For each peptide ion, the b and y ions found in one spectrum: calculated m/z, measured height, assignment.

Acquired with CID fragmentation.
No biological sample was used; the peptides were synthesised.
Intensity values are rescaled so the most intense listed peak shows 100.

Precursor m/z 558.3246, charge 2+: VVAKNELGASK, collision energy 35
Masse 459.256 Int. 100 y9 2+
Masse 917.505 Int. 60 y9
Masse 718.373 Int. 52 y7
Masse 508.790 Int. 30 y10 2+
Masse 846.468 Int. 19 y8
Masse 475.287 Int. 18 y5
Masse 969.536 Int. 14 b10
Masse 423.738 Int. 12 y8 2+
Masse 512.319 Int. 12 b5
Masse 362.203 Int. 10 y4
Masse 485.272 Int. 10 b10 2+
Masse 199.144 Int. 9 b2
Masse 604.330 Int. 9 y6
Masse 882.504 Int. 9 b9
Masse 641.362 Int. 8 b6
Masse 754.446 Int. 8 b7
Masse 234.145 Int. 6 y2
Masse 441.756 Int. 6 b9 2+
Masse 811.467 Int. 5 b8
Masse 270.181 Int. 4 b3
Masse 305.182 Int. 4 y3
Masse 398.276 Int. 4 b4
Masse 359.690 Int. 3 y7 2+
Masse 406.237 Int. 3 b8 2+
Masse 1016.573 Int. 3 y10
Masse 256.663 Int. 1 b5 2+
Masse 377.727 Int. 1 b7 2+

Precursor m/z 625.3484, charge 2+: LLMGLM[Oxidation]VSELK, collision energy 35
Masse 512.264 Int. 100 y9 2+
Masse 1023.521 Int. 59 y9
Masse 892.481 Int. 42 y8
Masse 227.175 Int. 15 b2
Masse 476.271 Int. 15 y4
Masse 568.806 Int. 13 y10 2+
Masse 722.375 Int. 13 y6
Masse 774.425 Int. 10 b7
Masse 835.459 Int. 9 y7
Masse 990.500 Int. 9 b9
Masse 575.340 Int. 8 y5
Masse 861.457 Int. 8 b8
Masse 1103.584 Int. 8 b10
Masse 260.197 Int. 7 y2
Masse 389.239 Int. 6 y3
Masse 528.321 Int. 5 b5
Masse 675.357 Int. 5 b6
Masse 358.216 Int. 3 b3
Masse 415.237 Int. 3 b4

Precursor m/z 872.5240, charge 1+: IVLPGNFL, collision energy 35
Masse 547.287 Int. 100 y5
Masse 660.372 Int. 31 y6
Masse 741.429 Int. 11 b7
Masse 594.361 Int. 2 b6
Masse 759.440 Int. 1 y7

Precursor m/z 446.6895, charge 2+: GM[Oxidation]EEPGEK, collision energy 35
Masse 688.315 Int. 100 y6
Masse 430.230 Int. 46 y4
Masse 205.064 Int. 27 b2
Masse 559.272 Int. 24 y5
Masse 463.149 Int. 14 b4
Masse 334.107 Int. 13 b3
Masse 418.179 Int. 11 y7 2+
Masse 560.202 Int. 8 b5
Masse 746.266 Int. 8 b7
Masse 147.113 Int. 2 y1
Masse 333.177 Int. 2 y3
Masse 617.224 Int. 1 b6

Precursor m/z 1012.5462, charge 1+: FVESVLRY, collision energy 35
Masse 637.367 Int. 100 y5
Masse 831.472 Int. 61 b7
Masse 463.219 Int. 6 b4
Masse 550.335 Int. 5 y4
Masse 562.287 Int. 4 b5
Masse 675.371 Int. 4 b6
Masse 766.409 Int. 4 y6
Masse 376.187 Int. 3 b3
Masse 451.266 Int. 3 y3
Masse 338.182 Int. 2 y2
Masse 865.478 Int. 2 y7

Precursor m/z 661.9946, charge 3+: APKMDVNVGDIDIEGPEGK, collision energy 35
Masse 749.366 Int. 100 b14 2+
Masse 487.251 Int. 99 y5
Masse 844.405 Int. 92 y8
Masse 570.790 Int. 62 b11 2+
Masse 616.294 Int. 62 y6
Masse 628.303 Int. 56 b12 2+
Masse 514.247 Int. 45 b10 2+
Masse 890.925 Int. 39 b17 2+
Masse 729.378 Int. 38 y7
Masse 684.845 Int. 33 b13 2+
Masse 1129.537 Int. 32 y11
Masse 428.233 Int. 31 b4
Masse 777.877 Int. 31 b15 2+
Masse 430.230 Int. 25 y4
Masse 756.371 Int. 22 b7
Masse 957.489 Int. 17 y9
Masse 642.328 Int. 16 b6
Masse 855.439 Int. 15 b8
Masse 614.806 Int. 13 y12 2+
Masse 1027.488 Int. 12 b10
Masse 479.248 Int. 11 y9 2+
Masse 919.435 Int. 11 b18 2+
Masse 1072.516 Int. 11 y10
Masse 456.734 Int. 10 b9 2+
Masse 565.272 Int. 8 y11 2+
Masse 778.876 Int. 6 y15 2+
Masse 378.689 Int. 5 b7 2+
Masse 671.828 Int. 5 y13 2+
Masse 721.362 Int. 5 y14 2+
Masse 826.403 Int. 5 b16 2+
Masse 912.461 Int. 5 b9
Masse 204.134 Int. 4 y2
Masse 365.193 Int. 4 y7 2+
Masse 543.260 Int. 3 b5
Masse 1140.572 Int. 3 b11
Masse 244.129 Int. 2 y5 2+
Masse 272.133 Int. 2 b5 2+
Masse 297.192 Int. 2 b3
Masse 422.706 Int. 2 y8 2+
Masse 536.761 Int. 2 y10 2+
Masse 908.443 Int. 2 y17 2+
Masse 1255.599 Int. 2 b12
Masse 214.620 Int. 1 b4 2+
Masse 956.970 Int. 1 y18 2+
Masse 1228.606 Int. 1 y12

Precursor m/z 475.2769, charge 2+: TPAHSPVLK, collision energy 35
Masse 424.753 Int. 100 y8 2+
Masse 376.227 Int. 95 y7 2+
Masse 680.409 Int. 55 y6
Masse 543.350 Int. 52 y5
Masse 751.446 Int. 40 y7
Masse 340.708 Int. 37 y6 2+
Masse 803.441 Int. 28 b8
Masse 456.318 Int. 20 y4
Masse 407.204 Int. 17 b4
Masse 270.145 Int. 15 b3
Masse 690.357 Int. 15 b7
Masse 199.108 Int. 14 b2
Masse 260.197 Int. 12 y2
Masse 147.113 Int. 9 y1
Masse 494.236 Int. 6 b5
Masse 402.224 Int. 5 b8 2+
Masse 359.265 Int. 3 y3
Masse 296.148 Int. 2 b6 2+
Masse 345.682 Int. 2 b7 2+
Masse 591.289 Int. 2 b6
Masse 848.499 Int. 2 y8

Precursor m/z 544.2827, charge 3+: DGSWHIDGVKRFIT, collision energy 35
Masse 410.756 Int. 100 y7 2+
Masse 593.341 Int. 46 y10 2+
Masse 686.380 Int. 30 y11 2+
Masse 811.337 Int. 27 b7
Masse 524.811 Int. 23 y9 2+
Masse 729.896 Int. 13 y12 2+
Masse 664.414 Int. 10 y5
Masse 696.310 Int. 7 b6
Masse 468.269 Int. 6 y8 2+
Masse 756.391 Int. 6 b13 2+
Masse 332.711 Int. 4 y5 2+
Masse 583.226 Int. 4 b5
Masse 935.531 Int. 4 y8
Masse 260.088 Int. 3 b3
Masse 380.218 Int. 3 y3
Masse 382.245 Int. 3 y6 2+
Masse 484.217 Int. 3 b9 2+
Masse 536.319 Int. 3 y4
Masse 758.407 Int. 3 y13 2+
Masse 763.482 Int. 3 y6
Masse 820.504 Int. 3 y7
Masse 173.056 Int. 1 b2
Masse 868.358 Int. 1 b8
Masse 967.427 Int. 1 b9
Masse 1048.615 Int. 1 y9

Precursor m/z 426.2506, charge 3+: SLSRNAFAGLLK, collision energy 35
Masse 538.814 Int. 100 y10 2+
Masse 501.340 Int. 16 y5
Masse 201.123 Int. 8 b2
Masse 388.706 Int. 6 b7 2+
Masse 648.408 Int. 6 y6
Masse 315.172 Int. 4 b6 2+
Masse 430.302 Int. 4 y4
Masse 324.708 Int. 3 y6 2+
Masse 629.337 Int. 2 b6
Masse 595.356 Int. 1 y11 2+

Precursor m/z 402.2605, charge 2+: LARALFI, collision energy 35
Masse 672.419 Int. 100 b6
Masse 525.351 Int. 53 b5
Masse 279.170 Int. 47 y2
Masse 336.713 Int. 29 b6 2+
Masse 132.102 Int. 24 y1
Masse 392.254 Int. 12 y3
Masse 619.393 Int. 12 y5
Masse 185.128 Int. 6 b2
Masse 345.719 Int. 6 y6 2+

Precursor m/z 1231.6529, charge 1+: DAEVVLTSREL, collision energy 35
Masse 1116.626 Int. 100 y10
Masse 916.546 Int. 26 y8
Masse 971.516 Int. 10 b9
Masse 1100.558 Int. 10 b10
Masse 415.182 Int. 3 b4
Masse 514.251 Int. 3 b5
Masse 605.325 Int. 2 y5
Masse 627.335 Int. 2 b6
Masse 718.409 Int. 2 y6
Masse 817.478 Int. 2 y7
Masse 1045.589 Int. 2 y9
Masse 504.278 Int. 1 y4
Masse 728.383 Int. 1 b7

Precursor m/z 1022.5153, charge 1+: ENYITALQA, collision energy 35
Masse 805.409 Int. 100 b7
Masse 933.468 Int. 85 b8
Masse 692.325 Int. 33 b6
Masse 503.282 Int. 14 y5
Masse 621.288 Int. 10 b5
Masse 779.430 Int. 5 y7
Masse 402.235 Int. 3 y4
Masse 407.156 Int. 3 b3
Masse 331.198 Int. 2 y3
Masse 616.366 Int. 2 y6
Masse 520.240 Int. 1 b4

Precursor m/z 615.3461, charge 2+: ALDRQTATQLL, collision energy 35
Masse 549.799 Int. 100 b10 2+
Masse 493.257 Int. 32 b9 2+
Masse 985.506 Int. 26 b9
Masse 756.400 Int. 20 b7
Masse 857.448 Int. 14 b8
Masse 474.292 Int. 9 y4
Masse 584.315 Int. 9 b5
Masse 245.186 Int. 8 y2
Masse 685.363 Int. 8 b6
Masse 373.245 Int. 5 y3
Masse 343.185 Int. 3 b6 2+
Masse 545.329 Int. 3 y5
Masse 456.257 Int. 2 b4
Masse 523.285 Int. 2 y9 2+
Masse 646.377 Int. 2 y6
Masse 1098.590 Int. 2 b10
Masse 429.227 Int. 1 b8 2+
Masse 1045.564 Int. 1 y9